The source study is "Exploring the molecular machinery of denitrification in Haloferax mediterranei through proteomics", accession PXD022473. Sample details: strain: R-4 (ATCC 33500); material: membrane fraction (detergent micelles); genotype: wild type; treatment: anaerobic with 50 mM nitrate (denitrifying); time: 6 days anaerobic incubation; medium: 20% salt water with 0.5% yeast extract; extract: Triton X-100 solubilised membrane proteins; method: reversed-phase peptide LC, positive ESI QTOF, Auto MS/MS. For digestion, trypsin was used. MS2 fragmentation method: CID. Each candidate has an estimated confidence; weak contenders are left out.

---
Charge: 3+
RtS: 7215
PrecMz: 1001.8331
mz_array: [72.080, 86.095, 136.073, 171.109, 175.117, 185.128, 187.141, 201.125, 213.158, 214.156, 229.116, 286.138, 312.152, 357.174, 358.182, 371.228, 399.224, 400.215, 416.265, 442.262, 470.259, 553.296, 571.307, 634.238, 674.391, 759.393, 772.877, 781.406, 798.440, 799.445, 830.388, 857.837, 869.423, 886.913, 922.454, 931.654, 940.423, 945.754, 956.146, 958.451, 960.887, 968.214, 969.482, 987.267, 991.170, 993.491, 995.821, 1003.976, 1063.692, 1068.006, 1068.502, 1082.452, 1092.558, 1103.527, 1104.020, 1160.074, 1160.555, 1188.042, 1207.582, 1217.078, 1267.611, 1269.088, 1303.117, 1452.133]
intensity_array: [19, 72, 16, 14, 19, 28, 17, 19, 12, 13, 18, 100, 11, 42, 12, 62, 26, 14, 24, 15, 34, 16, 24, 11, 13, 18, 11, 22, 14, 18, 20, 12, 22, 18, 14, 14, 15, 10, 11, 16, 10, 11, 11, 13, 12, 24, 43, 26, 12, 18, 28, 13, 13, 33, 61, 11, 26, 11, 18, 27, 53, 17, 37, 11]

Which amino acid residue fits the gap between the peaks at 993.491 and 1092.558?
The residue matching the gap of 99.067 is valine (V), residue mass 99.068.

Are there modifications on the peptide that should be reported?
None.

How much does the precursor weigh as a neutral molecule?
Result 3002.477 Da; calc: (m/z − 1.00728) × 3.

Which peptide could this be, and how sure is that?
* IGDLATNLAQYAIDAEHDVYAEVDIQR, very high

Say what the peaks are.
V immonium (72.080), L/I immonium (86.095), y(1) (175.117), LA internal (185.128), DL-28 internal (201.125), DL internal (229.116), b(3) (286.138), DIQ internal (357.174), a(4) (371.228), b(4) (399.224), LATN internal (400.215), y(3) (416.265), a(5) (442.262), b(5) (470.259), b(6)-18 (553.296), b(6) (571.307), y(6) (759.393), y(13)^2 (772.877), b(8)-17 (781.406), b(8) (798.440), y(14)^2 (830.388), y(15)^2 (886.913), y(16)^2 (922.454), y(8) (993.491), p-18^3 (995.821), y(17)^2 (1003.976), y(18)^2 (1068.006), y(18)^2+i (1068.502), y(9) (1092.558), y(19)^2 (1103.527), y(19)^2+i (1104.020), y(20)^2 (1160.074), y(10) (1207.582), y(21)^2 (1217.078), y(22)^2 (1267.611), y(23)^2 (1303.117)

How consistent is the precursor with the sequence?
Referenced to the computed m/z of 1001.8280, the error is +5.1 ppm.

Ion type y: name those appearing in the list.
y1, y3, y6, y8, y9, y10, y13, y14, y15, y16, y17, y18, y19, y20, y21, y22 and y23.

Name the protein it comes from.
Phosphate-specific transport system accessory protein PhoU (phoU2, I3R763), residues 94 to 120.

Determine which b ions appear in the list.
b3, b4, b5, b6 and b8.